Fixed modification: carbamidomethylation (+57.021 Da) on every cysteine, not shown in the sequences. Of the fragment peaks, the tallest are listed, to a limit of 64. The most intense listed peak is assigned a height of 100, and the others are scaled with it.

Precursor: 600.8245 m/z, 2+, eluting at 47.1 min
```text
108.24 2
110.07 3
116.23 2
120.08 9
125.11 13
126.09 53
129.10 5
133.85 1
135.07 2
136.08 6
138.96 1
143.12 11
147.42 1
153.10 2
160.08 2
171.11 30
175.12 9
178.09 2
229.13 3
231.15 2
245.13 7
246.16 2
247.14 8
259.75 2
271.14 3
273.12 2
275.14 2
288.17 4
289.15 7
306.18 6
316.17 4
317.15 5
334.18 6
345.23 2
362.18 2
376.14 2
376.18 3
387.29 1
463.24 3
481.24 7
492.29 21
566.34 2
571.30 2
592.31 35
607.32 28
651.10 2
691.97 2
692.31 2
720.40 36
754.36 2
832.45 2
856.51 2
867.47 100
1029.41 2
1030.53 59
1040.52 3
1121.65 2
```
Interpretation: [Acetyl]-KYFIDFVAR, probability 99%
Modified residues: acetylation on the N-terminus
Matched intensity: 74%
Bonds covered: 8 of 8
Protein: Kininogen-1 (KNG1, P01042)
Stretches of unproven order: none
Explained peaks: imm F 120.08, imm Y 136.08, a1 143.12, b1 171.11, y1 175.12, y2-NH3 229.13, y2 246.16, int(FV) 247.14, b4-NH3(2+) 289.15, a2 306.18, b2-H2O 316.17, b2-NH3 317.15, b2 334.18, y3 345.23, int(FID) 376.18, b3 481.24, y4 492.29, parent-NH3(2+) 592.31, y5 607.32, y6 720.40, y7 867.47, y8 1030.53

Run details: The origin of the sample is Homo sapiens. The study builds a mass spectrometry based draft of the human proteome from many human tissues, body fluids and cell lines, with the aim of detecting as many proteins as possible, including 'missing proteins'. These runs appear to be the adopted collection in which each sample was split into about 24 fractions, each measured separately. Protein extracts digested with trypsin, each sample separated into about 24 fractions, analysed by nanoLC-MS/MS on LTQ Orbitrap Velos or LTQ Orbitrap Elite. The proteins were cleaved with trypsin. The fragments were produced by HCD.